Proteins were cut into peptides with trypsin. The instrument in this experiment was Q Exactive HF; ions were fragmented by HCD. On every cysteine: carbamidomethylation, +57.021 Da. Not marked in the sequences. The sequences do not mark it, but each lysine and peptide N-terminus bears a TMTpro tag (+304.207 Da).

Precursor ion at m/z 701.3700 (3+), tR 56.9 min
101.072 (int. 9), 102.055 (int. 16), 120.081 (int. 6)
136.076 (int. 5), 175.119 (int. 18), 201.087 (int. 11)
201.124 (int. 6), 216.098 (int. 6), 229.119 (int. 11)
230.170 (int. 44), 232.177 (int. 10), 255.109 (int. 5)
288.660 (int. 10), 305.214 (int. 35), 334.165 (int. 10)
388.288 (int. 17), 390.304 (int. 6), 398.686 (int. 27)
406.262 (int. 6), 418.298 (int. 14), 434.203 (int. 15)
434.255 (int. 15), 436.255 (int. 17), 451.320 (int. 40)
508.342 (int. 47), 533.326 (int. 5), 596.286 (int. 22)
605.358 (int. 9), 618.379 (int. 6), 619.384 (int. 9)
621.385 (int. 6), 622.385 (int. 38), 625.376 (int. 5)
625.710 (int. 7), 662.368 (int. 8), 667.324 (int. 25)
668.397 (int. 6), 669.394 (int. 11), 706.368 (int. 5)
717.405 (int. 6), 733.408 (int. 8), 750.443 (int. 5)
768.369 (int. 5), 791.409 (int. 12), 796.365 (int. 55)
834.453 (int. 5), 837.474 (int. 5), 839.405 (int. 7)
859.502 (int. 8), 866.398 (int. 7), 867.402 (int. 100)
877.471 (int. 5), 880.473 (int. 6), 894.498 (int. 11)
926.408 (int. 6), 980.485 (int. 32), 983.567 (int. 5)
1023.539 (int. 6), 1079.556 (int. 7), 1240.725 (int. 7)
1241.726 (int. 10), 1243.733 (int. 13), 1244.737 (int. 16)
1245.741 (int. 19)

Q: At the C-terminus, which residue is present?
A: It is lysine (K).

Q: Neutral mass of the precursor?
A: Multiplying (m/z − 1.00728) by 3 gives a neutral mass of 2101.088 Da.

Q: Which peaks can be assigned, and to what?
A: 451.320 = y1, 508.342 = y2, 622.385 = y3, 750.443 = y4, 837.474 = y5, 894.498 = y6, 1023.539 = y7, 436.255 = b1, 596.286 = b2, 667.324 = b3, 796.365 = b4, 867.402 = b5, 980.485 = b6, 1079.556 = b7, 605.358 = y3-NH3, 877.471 = y6-NH3, 768.369 = a4, 839.405 = a5, 201.087 = int. AE, 201.124 = int. VE-CO, 216.098 = int. SQ, 229.119 = int. VE, 101.072 = immonium Q, 102.055 = immonium E, 305.214 = intact tag

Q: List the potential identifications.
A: MCAEAIVEGSQNGK [0.99]